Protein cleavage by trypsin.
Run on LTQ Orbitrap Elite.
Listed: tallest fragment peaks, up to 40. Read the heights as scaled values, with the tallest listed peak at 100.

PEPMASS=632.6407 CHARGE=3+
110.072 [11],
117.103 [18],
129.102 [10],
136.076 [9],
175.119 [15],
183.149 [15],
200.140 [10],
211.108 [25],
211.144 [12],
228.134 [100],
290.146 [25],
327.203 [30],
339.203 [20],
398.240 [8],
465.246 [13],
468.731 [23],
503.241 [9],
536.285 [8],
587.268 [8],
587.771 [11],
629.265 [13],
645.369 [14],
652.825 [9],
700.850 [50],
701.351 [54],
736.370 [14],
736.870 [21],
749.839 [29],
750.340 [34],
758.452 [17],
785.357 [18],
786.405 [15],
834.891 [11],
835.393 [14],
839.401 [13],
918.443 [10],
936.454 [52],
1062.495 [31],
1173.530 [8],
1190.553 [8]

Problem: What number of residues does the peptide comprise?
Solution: 17 residues.

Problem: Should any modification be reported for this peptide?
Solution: Modified: yes (phosphorylation on S9).

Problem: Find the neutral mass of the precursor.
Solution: 1894.900 Da, obtained as 3 × (m/z − 1.00728).

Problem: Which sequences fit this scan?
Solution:
1. VQVAPLQGS(ph)PPLSHDDR	very high, 99%

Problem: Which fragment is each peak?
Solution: 110.072 imm H | 175.119 y1 | 183.149 PL-CO internal | 200.140 a2 | 211.108 b2-NH3 | 211.144 PL internal | 228.134 b2 | 290.146 y2 | 327.203 b3 | 339.203 PLQ internal | 398.240 b4 | 468.731 y8(2+) | 503.241 y9-H3PO4(2+) | 629.265 y5 | 700.850 y13-H3PO4(2+) | 701.351 y13-H3PO4(2+) 13C | 736.370 y14-H3PO4(2+) | 736.870 y14-H3PO4(2+) 13C | 749.839 y13(2+) | 750.340 y13(2+) 13C | 785.357 y14(2+) | 834.891 y15(2+) | 835.393 y15(2+) 13C | 839.401 y7 | 918.443 y8-H2O | 936.454 y8 | 1062.495 y10-H3PO4 | 1190.553 y11-H3PO4